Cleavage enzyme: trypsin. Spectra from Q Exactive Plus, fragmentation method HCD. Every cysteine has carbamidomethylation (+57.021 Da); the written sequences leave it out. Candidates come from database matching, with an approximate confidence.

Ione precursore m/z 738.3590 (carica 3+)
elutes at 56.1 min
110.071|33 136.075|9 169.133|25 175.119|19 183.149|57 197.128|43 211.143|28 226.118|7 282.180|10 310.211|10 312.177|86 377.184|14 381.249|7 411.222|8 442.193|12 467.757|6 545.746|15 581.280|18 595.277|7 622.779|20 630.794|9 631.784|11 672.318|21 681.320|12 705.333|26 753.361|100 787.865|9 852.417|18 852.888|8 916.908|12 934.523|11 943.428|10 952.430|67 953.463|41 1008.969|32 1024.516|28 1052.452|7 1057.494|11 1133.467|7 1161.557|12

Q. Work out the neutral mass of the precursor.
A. Taking the proton mass 1.00728 off the m/z and then multiplying by 3 gives 2212.055 Da.

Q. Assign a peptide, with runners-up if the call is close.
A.
1. VPIAEESYYHATVPQTDHR (confident, 99%)

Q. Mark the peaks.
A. y1 +R = 175.12 | y2 +H = 312.18 | y6 = 753.36 | y6++ = 377.18 | y9 +ATV = 1024.52 | y10 +H = 1161.56 | y13++ +SYY = 787.87 | y15++ +EE = 916.91 | y16++ +A = 952.43 | y17++ +I = 1008.97 | y18++ +P = 1057.49 | y18+++ = 705.33 | b2 +VP = 197.13 | b3 +I = 310.21 | b4 +A = 381.25 | b10++ = 595.28 | b11++ +A = 630.79 | b12++ +T = 681.32 | y16-H2O++ = 943.43 | b12-H2O++ = 672.32 | a2 = 169.13 | internal PI-CO = 183.15 | internal PI = 211.14 | internal PQ = 226.12 | internal PIA = 282.18 | internal PIAE = 411.22 | internal PQTD = 442.19 | Imm-H = 110.07 | Imm-Y = 136.08